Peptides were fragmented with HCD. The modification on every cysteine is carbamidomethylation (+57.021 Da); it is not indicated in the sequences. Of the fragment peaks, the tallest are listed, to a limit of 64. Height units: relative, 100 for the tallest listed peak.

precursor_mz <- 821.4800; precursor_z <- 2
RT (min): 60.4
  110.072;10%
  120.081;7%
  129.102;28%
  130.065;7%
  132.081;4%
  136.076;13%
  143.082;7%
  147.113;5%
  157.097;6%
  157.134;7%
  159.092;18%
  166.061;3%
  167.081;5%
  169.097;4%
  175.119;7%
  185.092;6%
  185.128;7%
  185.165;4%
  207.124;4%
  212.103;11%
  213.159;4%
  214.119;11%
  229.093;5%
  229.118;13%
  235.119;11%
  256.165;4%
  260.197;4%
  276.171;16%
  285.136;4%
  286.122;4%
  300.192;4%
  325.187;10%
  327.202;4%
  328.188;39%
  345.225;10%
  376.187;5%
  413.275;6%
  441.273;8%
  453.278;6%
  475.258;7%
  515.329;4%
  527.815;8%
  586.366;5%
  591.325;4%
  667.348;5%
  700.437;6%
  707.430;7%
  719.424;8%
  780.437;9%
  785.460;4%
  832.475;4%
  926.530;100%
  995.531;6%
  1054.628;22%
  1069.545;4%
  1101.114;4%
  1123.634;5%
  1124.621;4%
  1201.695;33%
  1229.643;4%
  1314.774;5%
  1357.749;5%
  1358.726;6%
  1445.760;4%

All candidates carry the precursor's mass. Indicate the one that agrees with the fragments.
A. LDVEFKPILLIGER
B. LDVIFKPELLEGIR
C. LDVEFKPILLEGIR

LDVIFKPELLEGIR (B). Matches (b and y ions) = 6 for A, 12 for B and 7 for C.

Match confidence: very high, 99%
Labelled peaks: 175.119 is y1 +R, 345.225 is y3 +GI, 700.437 is y6 +LLE, 926.530 is y8 +PE, 1054.628 is y9 +K, 527.815 is y9(2+), 1201.695 is y10 +F, 1314.774 is y11 +I, 707.430 is y12(2+) +V, 229.118 is b2 +LD, 328.188 is b3 +V, 441.273 is b4 +I, 300.192 is a3, 413.275 is a4, 185.165 is internal VI-28, 213.159 is internal VI, 276.171 is internal FK, 475.258 is internal DVIF, 120.081 is Imm-F